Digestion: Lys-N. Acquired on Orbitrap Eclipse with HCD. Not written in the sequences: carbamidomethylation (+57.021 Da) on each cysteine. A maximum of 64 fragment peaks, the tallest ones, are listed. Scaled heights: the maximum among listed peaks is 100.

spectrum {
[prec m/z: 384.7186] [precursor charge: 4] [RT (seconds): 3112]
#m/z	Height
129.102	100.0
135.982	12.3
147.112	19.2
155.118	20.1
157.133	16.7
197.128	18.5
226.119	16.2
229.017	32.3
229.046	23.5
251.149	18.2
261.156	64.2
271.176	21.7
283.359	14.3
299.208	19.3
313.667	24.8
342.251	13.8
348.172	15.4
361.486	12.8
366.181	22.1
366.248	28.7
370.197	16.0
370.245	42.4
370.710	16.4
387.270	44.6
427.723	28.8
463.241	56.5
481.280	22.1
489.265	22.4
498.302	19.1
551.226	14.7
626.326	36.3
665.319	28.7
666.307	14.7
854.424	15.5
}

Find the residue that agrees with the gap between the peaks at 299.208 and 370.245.
Measured gap 71.037 versus residue mass 71.037: a match to alanine (A).

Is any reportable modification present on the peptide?
Nope.

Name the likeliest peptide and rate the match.
1. KLGAQLADLHLDNK [confident]

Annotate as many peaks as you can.
147.11 y1, 261.16 y2, 489.27 y4, 626.33 y5, 313.67 y5^2, 427.72 y7^2, 463.24 y8^2, 299.21 b3, 370.25 b4, 498.30 b5, 129.10 y1-H2O, 481.28 b5-NH3, 342.25 a4, 251.15 int(LH)

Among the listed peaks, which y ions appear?
y1, y2, y4, y5, y7 and y8.

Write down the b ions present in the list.
b3, b4 and b5.

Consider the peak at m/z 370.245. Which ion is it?
It is b4 at m/z 370.245: the first 4 residues (KLGA), charge 1+.